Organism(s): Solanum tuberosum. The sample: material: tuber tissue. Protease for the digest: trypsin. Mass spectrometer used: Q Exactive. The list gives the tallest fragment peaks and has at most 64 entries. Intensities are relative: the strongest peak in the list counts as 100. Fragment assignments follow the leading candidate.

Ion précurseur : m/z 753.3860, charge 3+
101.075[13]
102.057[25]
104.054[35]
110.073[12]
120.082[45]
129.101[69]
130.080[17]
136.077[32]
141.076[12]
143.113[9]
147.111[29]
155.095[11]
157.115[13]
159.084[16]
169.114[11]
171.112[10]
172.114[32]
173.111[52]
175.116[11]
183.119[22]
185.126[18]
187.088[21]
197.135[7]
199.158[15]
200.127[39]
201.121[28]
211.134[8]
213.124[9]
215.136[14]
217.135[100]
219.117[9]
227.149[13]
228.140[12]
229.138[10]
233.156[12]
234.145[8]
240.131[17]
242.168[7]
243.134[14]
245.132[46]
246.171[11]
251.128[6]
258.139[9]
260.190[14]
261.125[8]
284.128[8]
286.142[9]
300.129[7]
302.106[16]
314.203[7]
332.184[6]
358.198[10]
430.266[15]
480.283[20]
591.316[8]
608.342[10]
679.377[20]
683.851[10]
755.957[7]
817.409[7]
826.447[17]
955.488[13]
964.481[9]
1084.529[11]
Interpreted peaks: a2+ = 217.135, y1-H2O+ = 129.101, b2+ = 245.132, immonium F = 120.082, immonium M = 104.054, immonium Y = 136.077, y1+ = 147.111, y6+ = 679.377, y4+ = 480.283, y7+ = 826.447, y8+ = 955.488, y9+ = 1084.529, y5+ = 608.342, b8+ = 964.481, y5-NH3+ = 591.316
Best match: MLIEKYEGPLEEFAQGYLK (prob. 99%)
Molecular formula: C105H160N22O31S
Calculated mass: 2257.1341 Da
Mass error: +0.9 ppm
Intensity explained: 41%
Bond coverage: 9 of 18
Observed mass: 2257.136 Da